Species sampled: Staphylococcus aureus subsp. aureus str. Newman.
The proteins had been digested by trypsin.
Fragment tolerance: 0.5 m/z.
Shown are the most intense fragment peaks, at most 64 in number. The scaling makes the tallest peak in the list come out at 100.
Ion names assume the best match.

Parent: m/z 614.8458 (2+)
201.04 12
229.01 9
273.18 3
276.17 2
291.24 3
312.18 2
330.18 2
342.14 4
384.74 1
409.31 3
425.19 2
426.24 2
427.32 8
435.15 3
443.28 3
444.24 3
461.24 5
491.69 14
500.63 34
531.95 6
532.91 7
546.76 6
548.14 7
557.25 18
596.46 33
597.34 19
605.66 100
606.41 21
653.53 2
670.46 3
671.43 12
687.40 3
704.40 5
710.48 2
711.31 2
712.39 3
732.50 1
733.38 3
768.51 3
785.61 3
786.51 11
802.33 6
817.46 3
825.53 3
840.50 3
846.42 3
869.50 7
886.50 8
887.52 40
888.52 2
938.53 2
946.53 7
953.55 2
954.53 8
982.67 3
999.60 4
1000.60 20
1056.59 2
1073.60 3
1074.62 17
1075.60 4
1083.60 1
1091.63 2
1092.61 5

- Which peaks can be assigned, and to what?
  y2+	291.24
y3+	427.32
y5+	671.43
y6+	786.51
y7+	887.52
y8+	1000.60
y8++	500.63
y9++	557.25
b2+	229.01
b3+	342.14
b4+	443.28
b6+	687.40
b7+	802.33
b8+	938.53
b9+	1074.62
y2-H2O+	273.18
y3-H2O+	409.31
y6-H2O+	768.51
y7-H2O+	869.50
y8-H2O+	982.67
b4-H2O+	425.19
b9-H2O+	1056.59
a2+	201.04
parent-H2O++	605.66
y7+ M+1	888.52
b9+ M+1	1075.60

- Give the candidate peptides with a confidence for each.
  DIITDEDK[+8.0142]K[+8.0142]K[+8.0142] [high, 99%]

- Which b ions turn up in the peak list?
  b2, b3, b4, b6, b7, b8 and b9.

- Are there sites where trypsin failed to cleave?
  Zero.

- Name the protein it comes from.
  3-hydroxy-3-methylglutaryl coenzyme A synthase (mvaS, A0A0H3KAI2), residues 61 to 70.

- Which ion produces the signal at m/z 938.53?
  mz=938.53; ion=b8+; description=the first 8 residues (DIITDEDK), charge 1+